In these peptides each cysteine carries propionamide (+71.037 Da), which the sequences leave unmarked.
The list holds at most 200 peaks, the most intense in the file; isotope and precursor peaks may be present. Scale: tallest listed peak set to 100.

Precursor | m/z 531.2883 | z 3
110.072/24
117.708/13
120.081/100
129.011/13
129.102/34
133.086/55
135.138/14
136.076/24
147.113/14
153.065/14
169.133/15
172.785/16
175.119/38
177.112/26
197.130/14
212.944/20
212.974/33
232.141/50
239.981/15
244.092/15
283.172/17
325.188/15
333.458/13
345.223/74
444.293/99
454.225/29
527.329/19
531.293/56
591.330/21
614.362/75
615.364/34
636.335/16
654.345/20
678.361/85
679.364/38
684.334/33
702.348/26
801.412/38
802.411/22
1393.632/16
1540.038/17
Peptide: VPINETFISM(+15.99)VIGR (very high, 99%)
Elemental formula: C71H118N18O21S; Calculated mass: 1590.8440 Da; Explained intensity: 66%; Backbone bonds with an ion: 9 of 13; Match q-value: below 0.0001; From protein: WASH complex subunit 5 (WASHC5, A0A3Q1MD22); Location: 215-228; Taxon: Bos taurus; Measured neutral mass: 1590.843 Da
Peak assignments: 175.119 = y1; 232.141 = y2; 345.223 = y3; 444.293 = y4; 591.330 = y5; 678.361 = y6; 197.130 = b2; 654.345 = b6; 801.412 = b7; 527.329 = y5-CH4SO; 614.362 = y6-CH4SO; 636.335 = b6-H2O; 169.133 = a2; 531.293 = precursor³⁺; 244.092 = int NE; 325.188 = int PIN; 702.348 = int PINETF; 120.081 = Imm-F; 615.364 = y6-CH4SO isotope; 679.364 = y6 isotope; 802.411 = b7 isotope

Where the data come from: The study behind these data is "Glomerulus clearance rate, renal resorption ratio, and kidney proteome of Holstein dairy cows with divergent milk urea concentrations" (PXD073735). The sample material stems from Bos taurus. Sample details: strain: German Holstein; material: kidney cortex and medulla; medium: total mixed ration, 15% crude protein. The peptides result from digestion with trypsin. Spectrometer: Q Exactive HF.